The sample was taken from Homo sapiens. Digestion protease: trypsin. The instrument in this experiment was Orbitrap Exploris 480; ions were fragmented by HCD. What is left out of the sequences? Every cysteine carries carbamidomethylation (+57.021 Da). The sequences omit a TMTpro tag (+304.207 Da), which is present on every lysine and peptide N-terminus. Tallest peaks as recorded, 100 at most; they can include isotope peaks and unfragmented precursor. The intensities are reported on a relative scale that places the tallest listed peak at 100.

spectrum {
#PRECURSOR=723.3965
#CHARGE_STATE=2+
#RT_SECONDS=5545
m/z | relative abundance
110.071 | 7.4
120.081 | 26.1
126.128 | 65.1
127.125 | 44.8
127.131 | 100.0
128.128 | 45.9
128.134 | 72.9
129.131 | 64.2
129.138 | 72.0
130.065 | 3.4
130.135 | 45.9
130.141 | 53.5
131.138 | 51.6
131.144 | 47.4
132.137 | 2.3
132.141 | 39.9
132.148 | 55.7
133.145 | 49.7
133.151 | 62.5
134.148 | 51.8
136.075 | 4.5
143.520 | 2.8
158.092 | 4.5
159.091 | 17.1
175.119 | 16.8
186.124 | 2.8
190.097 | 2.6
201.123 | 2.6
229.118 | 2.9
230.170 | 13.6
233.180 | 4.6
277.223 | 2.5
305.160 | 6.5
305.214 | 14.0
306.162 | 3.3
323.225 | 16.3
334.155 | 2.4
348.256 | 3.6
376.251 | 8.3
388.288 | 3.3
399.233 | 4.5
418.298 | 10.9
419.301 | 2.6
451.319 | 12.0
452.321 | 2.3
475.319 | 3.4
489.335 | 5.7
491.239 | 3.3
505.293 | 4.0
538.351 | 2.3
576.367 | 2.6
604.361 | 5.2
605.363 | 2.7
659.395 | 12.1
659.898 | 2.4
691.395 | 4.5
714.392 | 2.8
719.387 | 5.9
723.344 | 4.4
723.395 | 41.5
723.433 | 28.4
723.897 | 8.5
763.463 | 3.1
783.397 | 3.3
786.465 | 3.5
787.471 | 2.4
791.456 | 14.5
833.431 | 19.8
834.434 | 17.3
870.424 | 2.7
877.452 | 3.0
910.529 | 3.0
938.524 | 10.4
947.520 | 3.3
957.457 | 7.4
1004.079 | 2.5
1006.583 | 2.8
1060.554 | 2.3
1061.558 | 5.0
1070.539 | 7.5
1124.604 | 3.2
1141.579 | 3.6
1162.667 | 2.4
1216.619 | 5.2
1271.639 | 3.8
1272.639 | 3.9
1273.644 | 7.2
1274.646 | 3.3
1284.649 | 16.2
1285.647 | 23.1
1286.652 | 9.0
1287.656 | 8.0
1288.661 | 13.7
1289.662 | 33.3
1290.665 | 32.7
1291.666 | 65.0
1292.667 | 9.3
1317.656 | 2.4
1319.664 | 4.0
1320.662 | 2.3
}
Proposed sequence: ALSSGAFWFR
How sure: very high
Lower-ranked matches: nothing close
Modifications: only the fixed ones
Molecular formula: C63[13C]7H101N15[15N]2O16
Precursor mass error: -0.2 ppm
Matched intensity: 70%
Backbone bonds with an ion: 8 of 9
Measured neutral mass: 1444.778 Da
Specificity: one end was not made by the enzyme
Peak assignments:
127.131: tag reporter
128.134: tag reporter
129.138: tag reporter
126.128: tag reporter
129.131: tag reporter
133.151: tag reporter
132.148: tag reporter
130.141: tag reporter
134.148: tag reporter
131.138: tag reporter
133.145: tag reporter
131.144: tag reporter
128.128: tag reporter
130.135: tag reporter
127.125: tag reporter
723.395: parent²⁺
132.141: tag reporter
120.081: imm. F
159.091: imm. W
175.119: y1
791.456: b6
305.214: intact tag
938.524: b7
723.897: parent²⁺ iso1
376.251: b1
1070.539: y9
957.457: y8
305.160: y2-NH3
489.335: b2
158.092: y1-NH3
348.256: a1
491.239: y3-NH3
783.397: y6
1124.604: b8
763.463: a6
910.529: a7
714.392: parent-H2O²⁺
870.424: y7
576.367: b3
132.137: tag reporter